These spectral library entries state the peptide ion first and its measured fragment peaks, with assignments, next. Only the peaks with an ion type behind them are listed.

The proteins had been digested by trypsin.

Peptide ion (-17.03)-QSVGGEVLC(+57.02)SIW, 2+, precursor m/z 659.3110
(159.0912 1755) "imm W"
(205.0966 7103) "y1"
(244.0921 2856) "int. GGE"
(270.1440 999) "a3"
(280.1278 992) "b3-18"
(286.1393 954) "int. GEV"
(298.1387 1344) "b3"
(318.1797 987) "y2"
(343.1411 1629) "int. LC(+57.02)S-18"
(343.1600 2145) "int. VGGE"
(355.1598 2886) "b4"
(361.1506 976) "int. LC(+57.02)S"
(412.1810 3102) "b5"
(513.2271 700) "a6"
(523.2114 686) "b6-18"
(541.2233 9999) "b6"
(612.2964 1615) "a7"
(622.2805 1052) "b7-18"
(640.2914 7488) "b7"
(753.3750 1878) "b8"
Probability correct: 99%

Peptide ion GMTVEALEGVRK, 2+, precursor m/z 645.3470
(102.0552 817) "imm E"
(129.1021 9999) "y1-18"
(130.0861 2612) "y1-17"
(147.1126 4557) "y1"
(161.0740 1836) "a2"
(189.0689 777) "b2"
(272.1055 2511) "b3-18"
(290.1165 3171) "b3"
(371.1727 1533) "b4-18"
(459.3025 1911) "y4"
(500.7920 779) "y9^2"
(551.3149 1903) "y10^2"
(588.3443 3201) "y5"
(701.4285 2851) "y6"
(772.4666 5358) "y7"
(901.5128 7194) "y8"
(1000.5760 2203) "y9"
(1101.6222 2054) "y10"
Probability correct: 99%